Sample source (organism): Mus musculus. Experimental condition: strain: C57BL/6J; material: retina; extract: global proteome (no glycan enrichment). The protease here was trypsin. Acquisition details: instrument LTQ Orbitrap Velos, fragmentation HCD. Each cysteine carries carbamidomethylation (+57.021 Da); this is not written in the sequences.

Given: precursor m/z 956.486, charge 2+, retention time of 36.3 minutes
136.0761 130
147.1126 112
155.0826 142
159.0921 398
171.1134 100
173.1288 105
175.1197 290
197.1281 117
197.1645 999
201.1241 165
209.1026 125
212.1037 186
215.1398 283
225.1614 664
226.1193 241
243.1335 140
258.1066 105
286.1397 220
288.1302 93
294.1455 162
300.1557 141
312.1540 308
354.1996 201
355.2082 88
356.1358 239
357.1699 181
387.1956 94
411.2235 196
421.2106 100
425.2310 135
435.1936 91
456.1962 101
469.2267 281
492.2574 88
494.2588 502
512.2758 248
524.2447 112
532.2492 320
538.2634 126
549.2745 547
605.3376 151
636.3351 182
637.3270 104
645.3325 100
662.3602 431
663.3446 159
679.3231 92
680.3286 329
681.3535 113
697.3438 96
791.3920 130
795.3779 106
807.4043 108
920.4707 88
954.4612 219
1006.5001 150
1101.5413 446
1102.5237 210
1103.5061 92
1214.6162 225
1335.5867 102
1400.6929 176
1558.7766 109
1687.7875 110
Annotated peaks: {"175.1197": "y(1)", "549.2745": "y(4)", "662.3602": "y(5)", "791.3920": "y(6)", "954.4612": "y(7)", "1101.5413": "y(8)", "1214.6162": "y(9)", "1400.6929": "y(10)", "1558.7766": "y(12)", "1687.7875": "y(13)", "225.1614": "b(2)", "354.1996": "b(3)", "411.2235": "b(4)", "512.2758": "b(5)", "435.1936": "y(3)-NH3", "532.2492": "y(4)-NH3", "645.3325": "y(5)-NH3", "469.2267": "y(7)-NH3²⁺", "494.2588": "b(5)-H2O", "680.3286": "b(6)-H2O", "197.1645": "a(2)", "212.1037": "internal PN", "215.1398": "internal EL-CO", "243.1335": "internal EL", "286.1397": "internal VEG", "136.0761": "imm. Y", "159.0921": "imm. W"}
Potential peptides:
1. [Delta:H(2)C(2)]-VVEGTWIFYELPNYR | highly likely
Explained intensity: 62%
Organism: Mus musculus
Precursor neutral mass: 1910.957 Da